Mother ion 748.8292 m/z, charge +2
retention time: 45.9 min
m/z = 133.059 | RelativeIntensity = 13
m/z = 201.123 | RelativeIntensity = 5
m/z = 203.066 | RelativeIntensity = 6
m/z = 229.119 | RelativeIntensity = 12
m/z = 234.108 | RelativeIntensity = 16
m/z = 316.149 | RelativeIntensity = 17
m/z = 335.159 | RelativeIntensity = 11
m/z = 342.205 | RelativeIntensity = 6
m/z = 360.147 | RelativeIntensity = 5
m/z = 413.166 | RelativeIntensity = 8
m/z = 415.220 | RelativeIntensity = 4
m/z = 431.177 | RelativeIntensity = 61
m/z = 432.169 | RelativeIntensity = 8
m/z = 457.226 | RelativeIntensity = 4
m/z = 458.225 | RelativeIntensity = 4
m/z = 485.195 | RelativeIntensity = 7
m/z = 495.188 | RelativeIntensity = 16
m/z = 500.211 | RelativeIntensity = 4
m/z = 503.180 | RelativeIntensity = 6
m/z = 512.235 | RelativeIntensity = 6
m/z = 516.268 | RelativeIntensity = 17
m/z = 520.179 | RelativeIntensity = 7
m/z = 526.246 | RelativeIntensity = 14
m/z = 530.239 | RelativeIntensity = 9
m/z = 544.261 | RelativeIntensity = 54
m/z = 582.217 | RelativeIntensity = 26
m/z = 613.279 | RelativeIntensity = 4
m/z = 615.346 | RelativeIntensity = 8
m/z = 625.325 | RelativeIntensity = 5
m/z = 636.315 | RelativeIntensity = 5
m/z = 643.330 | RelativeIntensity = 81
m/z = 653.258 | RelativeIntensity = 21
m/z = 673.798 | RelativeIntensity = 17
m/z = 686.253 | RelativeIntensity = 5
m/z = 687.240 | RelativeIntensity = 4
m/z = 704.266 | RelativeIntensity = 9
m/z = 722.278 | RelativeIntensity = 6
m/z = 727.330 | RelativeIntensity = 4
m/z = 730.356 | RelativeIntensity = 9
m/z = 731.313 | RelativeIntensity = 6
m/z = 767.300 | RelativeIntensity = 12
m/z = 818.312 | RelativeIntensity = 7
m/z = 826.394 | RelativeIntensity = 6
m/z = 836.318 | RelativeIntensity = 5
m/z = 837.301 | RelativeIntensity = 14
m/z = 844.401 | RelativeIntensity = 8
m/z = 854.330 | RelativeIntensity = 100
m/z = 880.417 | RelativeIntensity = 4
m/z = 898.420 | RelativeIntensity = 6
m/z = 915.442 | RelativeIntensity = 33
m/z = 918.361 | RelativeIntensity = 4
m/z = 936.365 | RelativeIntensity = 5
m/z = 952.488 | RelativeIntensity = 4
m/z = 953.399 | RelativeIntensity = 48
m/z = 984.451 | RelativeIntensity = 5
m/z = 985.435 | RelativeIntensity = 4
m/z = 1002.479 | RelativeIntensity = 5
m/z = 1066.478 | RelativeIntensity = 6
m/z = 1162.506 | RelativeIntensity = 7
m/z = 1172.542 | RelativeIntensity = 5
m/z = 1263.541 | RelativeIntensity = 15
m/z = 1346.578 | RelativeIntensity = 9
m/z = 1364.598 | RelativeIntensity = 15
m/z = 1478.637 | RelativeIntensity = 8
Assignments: y8 (854.330), b6 (643.330), b4 (431.177), b5 (544.261), y9 (953.399), b9 (915.442), y5 (582.217), y6 (653.258), b3 (316.149), a5 (516.268), y4 (495.188), y2 (234.108), b13 (1364.598), b12 (1263.541), y8-NH3 (837.301), b5-H2O (526.246), y1 (133.059), int DL (229.119), y7 (767.300), y3 (335.159), b7 (730.356), b13-H2O (1346.578), b8 (844.401), b4-H2O (413.166), b11 (1162.506), b8-H2O (826.394), y10 (1066.478), b9-NH3 (898.420), b2 (203.066), int LDI (342.205), b10 (1002.479), y9-NH3 (936.365), y8-H2O (836.318), b6-H2O (625.325), int DL-CO (201.123), b10-H2O (984.451), int DLDI (457.226), int DIVS (415.220), b10-NH3 (985.435)
Proposed peptides:
* SDLDIVSNASC(+57.02)TTN (99%)
Modified residues: carbamidomethylation on C11 | Calculated monoisotopic mass: 1495.6461 Da | Explained intensity: 82% | Neutral mass: 1495.644 Da | Order not fixed by the main ion series: S1-D2

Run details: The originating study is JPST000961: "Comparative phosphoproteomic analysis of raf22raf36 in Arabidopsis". Taxon: Arabidopsis thaliana. The enzyme used for digestion was trypsin. Measurements were performed with TripleTOF 5600 as the instrument.